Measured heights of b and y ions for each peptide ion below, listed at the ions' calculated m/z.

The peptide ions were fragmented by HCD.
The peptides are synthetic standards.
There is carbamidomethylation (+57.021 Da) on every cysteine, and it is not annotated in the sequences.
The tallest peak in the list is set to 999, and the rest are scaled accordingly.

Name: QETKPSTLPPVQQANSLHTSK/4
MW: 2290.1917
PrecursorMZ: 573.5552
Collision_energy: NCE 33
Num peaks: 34
147.1128 100 y1
234.1448 70 y2
236.6293 30 y4++
258.1085 50 b2
335.1925 200 y3
336.6874 30 y6++
386.6954 10 b7++
393.7089 30 y7++
429.2274 60 y8++
437.2335 50 y12+++
443.2375 130 b8++
469.5844 470 y13+++
472.2514 230 y4
487.2511 10 b4
491.7638 100 b9++
493.2567 20 y9++
557.2860 40 y10++
584.3038 10 b5
585.3355 70 y5
589.8244 50 b11++
606.8202 40 y11++
653.8537 10 b12++
655.3466 330 y12++
672.3675 120 y6
703.8730 999 y13++
717.8830 10 b13++
772.3835 50 b7
786.4105 250 y7
857.4476 240 y8
885.4677 120 b8
902.9813 10 y17++
985.5061 110 y9
1113.5647 60 y10
1212.6332 10 y11

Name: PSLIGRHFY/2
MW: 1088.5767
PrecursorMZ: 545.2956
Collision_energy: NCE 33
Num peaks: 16
182.0812 240 y1
185.0921 410 b2
298.1761 350 b3
329.1496 110 y2
381.2245 120 b7++
453.2532 100 y7++
454.7587 110 b8++
466.2085 80 y3
496.7693 200 y8++
622.3096 50 y4
624.3828 130 b6
679.3311 739 y5
761.4417 220 b7
792.4152 809 y6
905.4992 649 y7
992.5312 999 y8

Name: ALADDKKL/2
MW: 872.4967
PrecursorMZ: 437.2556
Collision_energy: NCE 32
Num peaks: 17
132.1019 80 y1
185.1284 619 b2
252.1630 20 y4++
256.1656 40 b3
260.1969 300 y2
309.6765 40 y5++
345.1951 220 y6++
371.1925 10 b4
388.2918 270 y3
401.7371 210 y7++
486.2195 10 b5
503.3188 200 y4
614.3144 10 b6
618.3457 270 y5
689.3828 999 y6
742.4094 30 b7
802.4669 60 y7

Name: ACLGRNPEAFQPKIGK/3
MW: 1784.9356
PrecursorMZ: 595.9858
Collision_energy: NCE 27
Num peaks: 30
147.1128 110 y1
204.1343 70 y2
232.0750 490 b2
271.6867 40 y5++
317.2183 70 y3
336.6660 40 b6++
345.1591 30 b3
385.1923 30 b7++
409.2502 100 y7++
444.7687 90 y8++
449.7136 270 b8++
485.2322 290 b9++
542.3661 699 y5
557.8164 110 y10++
558.2817 40 b5
558.7664 100 b10++
622.7957 70 b11++
670.4246 80 y6
672.3246 180 b6
721.3992 559 y13++
777.9412 999 y14++
791.9116 70 b14++
817.4930 240 y7
820.4223 50 b15++
857.9565 80 y15++
888.5302 260 y8
898.4200 170 b8
969.4571 190 b9
1116.5255 100 b10
1244.5841 80 b11